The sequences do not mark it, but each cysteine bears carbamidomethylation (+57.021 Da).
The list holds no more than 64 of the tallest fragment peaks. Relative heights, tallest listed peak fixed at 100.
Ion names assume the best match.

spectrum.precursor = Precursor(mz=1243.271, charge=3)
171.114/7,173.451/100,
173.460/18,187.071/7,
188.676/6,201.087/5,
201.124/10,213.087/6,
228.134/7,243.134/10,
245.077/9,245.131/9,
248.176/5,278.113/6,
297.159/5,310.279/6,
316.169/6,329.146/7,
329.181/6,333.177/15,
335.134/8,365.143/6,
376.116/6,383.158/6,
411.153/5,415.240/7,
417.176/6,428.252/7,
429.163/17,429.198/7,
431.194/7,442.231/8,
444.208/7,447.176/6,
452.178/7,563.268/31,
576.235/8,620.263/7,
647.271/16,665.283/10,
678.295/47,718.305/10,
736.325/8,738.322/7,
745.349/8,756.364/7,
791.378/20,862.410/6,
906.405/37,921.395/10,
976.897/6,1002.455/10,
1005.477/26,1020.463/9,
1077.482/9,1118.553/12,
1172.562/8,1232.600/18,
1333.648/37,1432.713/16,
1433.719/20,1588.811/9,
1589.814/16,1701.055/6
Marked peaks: 333.177 [y3 +GEK] | 563.268 [y5 +TE] | 678.295 [y6 +D] | 791.378 [y7 +I] | 906.405 [y8 +D] | 1005.477 [y9 +V] | 1118.553 [y10 +L] | 1232.600 [y11 +N] | 1333.648 [y12 +T] | 1432.713 [y13 +V] | 1588.811 [y15 +GV] | 447.176 [b4] | 665.283 [b6 +FA] | 921.395 [b9 +AGQ] | 1020.463 [b10 +V] | 1077.482 [b11 +G] | 444.208 [y4-H2O] | 213.087 [b2-H2O] | 429.163 [b4-H2O] | 576.235 [b5-H2O] | 647.271 [b6-H2O] | 718.305 [b7-H2O] | 1002.455 [b10-H2O] | 1172.562 [b12-H2O] | 171.114 [int(GI)] | 187.071 [int(AD)] | 201.124 [int(VT)] | 228.134 [int(QV)] | 243.134 [int(EL)] | 245.077 [int(DE)] | 245.131 [int(IM)] | 278.113 [int(NY)] | 316.169 [int(MLA)] | 329.181 [int(TNL)] | 335.134 [int(NYG)] | 415.240 [int(GIML)] | 428.252 [int(VTNL)] | 429.198 [int(LADE)] | 431.194 [int(MLAD)] | 442.231 [int(NLVD)] | 1433.719 [y13 isotope] | 1589.814 [y15 isotope]
Plausible peptides: {"ETTDFAAGQVGIMLADELNYGVVTNLVDIDTEGEK": "99%"}
Modified residues: none
Chemical formula: C161H255N39O60S
Matched intensity: 69%
Bond coverage: 16 of 34
Organism: Fusobacterium nucleatum
Order taken from the database: E1-D4, F5-A6, A7-Q9, I12-Y20, G21-V22, T31-E32, G33-K35

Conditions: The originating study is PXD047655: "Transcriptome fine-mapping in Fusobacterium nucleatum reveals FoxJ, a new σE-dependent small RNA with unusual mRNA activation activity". Species sampled: Fusobacterium nucleatum subsp. nucleatum ATCC 23726. Conditions of this sample: strain: ATCC 23726; material: cells; genome: NZ_CP028109.1. Proteins were proteolysed with trypsin. For these measurements the instrument was Orbitrap Fusion and fragmentation was done by HCD.